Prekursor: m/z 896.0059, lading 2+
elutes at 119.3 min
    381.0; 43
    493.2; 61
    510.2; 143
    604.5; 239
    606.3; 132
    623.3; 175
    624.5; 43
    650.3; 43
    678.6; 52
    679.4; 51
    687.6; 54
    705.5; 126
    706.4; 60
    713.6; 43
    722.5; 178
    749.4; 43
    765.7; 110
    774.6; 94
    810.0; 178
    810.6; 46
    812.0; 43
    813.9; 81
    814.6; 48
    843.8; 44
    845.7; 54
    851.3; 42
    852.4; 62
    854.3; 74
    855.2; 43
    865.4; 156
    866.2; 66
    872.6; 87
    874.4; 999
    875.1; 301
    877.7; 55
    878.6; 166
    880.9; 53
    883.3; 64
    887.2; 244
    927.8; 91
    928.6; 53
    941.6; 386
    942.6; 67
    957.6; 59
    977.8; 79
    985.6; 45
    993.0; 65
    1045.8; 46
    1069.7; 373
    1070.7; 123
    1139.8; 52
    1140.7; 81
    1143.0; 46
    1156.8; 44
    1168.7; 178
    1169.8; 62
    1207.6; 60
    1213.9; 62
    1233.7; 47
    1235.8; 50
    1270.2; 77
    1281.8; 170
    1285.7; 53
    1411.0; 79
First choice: [+43.0058]-EAHELVKPILEAISAK
Assignment confidence: 90%
Modifications: carbamylation on the N-terminus
Molecular formula: C80H135N21O25
Calculated mass: 1789.9938 Da
Share of listed intensity explained: 40%
Cleavages seen: 7 of 15
Protein: 6-phosphogluconate dehydrogenase, NADP(+)-dependent, decarboxylating (gndA, P80859)
Residues the ladder does not order: P8-K16
Peak identities:
510.2: b4
606.3: b5-NH3
623.3: b5
624.5: b5 iso1
722.5: b6
765.7: y14-H2O(2+)
774.6: y14(2+)
810.0: y15(2+)
887.2: parent-H2O(2+)
941.6: y9
942.6: y9 iso1
1069.7: y10
1070.7: y10 iso1
1156.8: b10-NH3
1168.7: y11
1169.8: y11 iso1
1281.8: y12
1285.7: b11-NH3
1411.0: y13

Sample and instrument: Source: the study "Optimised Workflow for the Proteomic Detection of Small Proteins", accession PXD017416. The sample was obtained from Bacillus subtilis subsp. subtilis str. 168. Sample conditions: strain: 168 trp+; material: cells; extract: Lys-C digest; method: LTQ Orbitrap Elite, CID. Fragmented by CID. Fragment masses are of low resolution, good to about 0.5 m/z.